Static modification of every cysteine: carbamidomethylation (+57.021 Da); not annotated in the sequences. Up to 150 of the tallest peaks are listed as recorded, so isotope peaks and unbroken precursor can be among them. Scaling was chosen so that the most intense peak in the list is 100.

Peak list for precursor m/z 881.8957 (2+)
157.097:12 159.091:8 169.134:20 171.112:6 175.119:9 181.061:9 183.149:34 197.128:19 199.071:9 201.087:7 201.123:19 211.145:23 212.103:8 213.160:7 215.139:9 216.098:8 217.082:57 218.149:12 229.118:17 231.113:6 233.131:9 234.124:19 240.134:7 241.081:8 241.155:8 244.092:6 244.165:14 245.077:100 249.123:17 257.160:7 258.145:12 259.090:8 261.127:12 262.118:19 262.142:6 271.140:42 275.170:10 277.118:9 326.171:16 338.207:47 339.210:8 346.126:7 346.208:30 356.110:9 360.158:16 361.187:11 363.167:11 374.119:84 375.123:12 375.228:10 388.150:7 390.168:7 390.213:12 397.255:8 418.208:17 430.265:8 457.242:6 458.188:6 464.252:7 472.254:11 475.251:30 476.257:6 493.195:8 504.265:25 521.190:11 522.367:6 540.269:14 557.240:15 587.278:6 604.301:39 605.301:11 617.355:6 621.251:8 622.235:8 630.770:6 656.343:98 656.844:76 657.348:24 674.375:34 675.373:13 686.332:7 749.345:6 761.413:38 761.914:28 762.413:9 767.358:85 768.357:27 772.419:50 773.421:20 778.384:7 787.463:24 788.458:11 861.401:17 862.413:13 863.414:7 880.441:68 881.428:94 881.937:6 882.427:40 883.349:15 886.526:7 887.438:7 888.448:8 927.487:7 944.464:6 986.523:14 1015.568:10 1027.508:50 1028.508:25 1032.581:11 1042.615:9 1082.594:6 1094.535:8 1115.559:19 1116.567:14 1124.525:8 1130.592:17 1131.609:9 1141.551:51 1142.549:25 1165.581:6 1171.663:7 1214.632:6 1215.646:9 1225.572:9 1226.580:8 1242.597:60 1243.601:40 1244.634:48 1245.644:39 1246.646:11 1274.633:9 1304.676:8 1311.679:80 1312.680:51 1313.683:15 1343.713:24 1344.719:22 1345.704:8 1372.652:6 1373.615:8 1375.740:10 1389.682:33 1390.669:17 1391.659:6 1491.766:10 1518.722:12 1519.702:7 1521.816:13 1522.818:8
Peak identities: 275.170 is y2 +QK, 346.208 is y3 +A, 475.251 is y4 +E, 767.358 is y6 +YE, 1027.508 is y8 +FL, 1141.551 is y9 +N, 1242.597 is y10 +T, 1389.682 is y11 +F, 1518.722 is y12 +E, 245.077 is b2 +DE, 374.119 is b3 +E, 521.190 is b4 +F, 622.235 is b5 +T, 257.160 is y2-H2O, 258.145 is y2-NH3, 457.242 is y4-H2O, 749.345 is y6-H2O, 1124.525 is y9-NH3, 1225.572 is y10-NH3, 1372.652 is y11-NH3, 686.332 is y11-H2O^2, 356.110 is b3-H2O, 217.082 is a2, 346.126 is a3, 493.195 is a4, 363.167 is internal-FTN, 458.188 is internal-EEAQ, 375.123 is b3 13C, 476.257 is y4 13C, 768.357 is y6 13C, 1028.508 is y8 13C, 1142.549 is y9 13C, 1226.580 is y10-NH3 13C, 1243.601 is y10 13C
Peptide call: DEEFTNFLYEEAQK
Match confidence: 99%
PTMs: none; Elemental formula: C79H111N17O29; Theoretical neutral mass: 1761.7734 Da; Share of listed intensity explained: 30%; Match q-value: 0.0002; Source protein: tRNA (guanine(26)-N(2)/guanine(27)-N(2))-dimethyltransferase (trm1, O67010); Taxon: Aquifex aeolicus; Neutral mass: 1761.777 Da; Cleavage: one end was not made by the enzyme; Residues whose order the peaks leave open: D1-E2, F7-L8, Y9-E10, Q13-K14

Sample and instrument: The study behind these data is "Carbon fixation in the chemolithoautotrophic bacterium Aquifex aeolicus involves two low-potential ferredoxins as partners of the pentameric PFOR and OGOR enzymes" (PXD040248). Biological source: Aquifex aeolicus. Sample details: strain: VF5; material: cells; medium: SME mineral medium with thiosulfate under H2/CO2; time: late exponential phase; extract: total protein extract (5% SDS), S-Trap digestion. Protein digestion was performed with trypsin. Instrument = Q Exactive; fragmentation = HCD.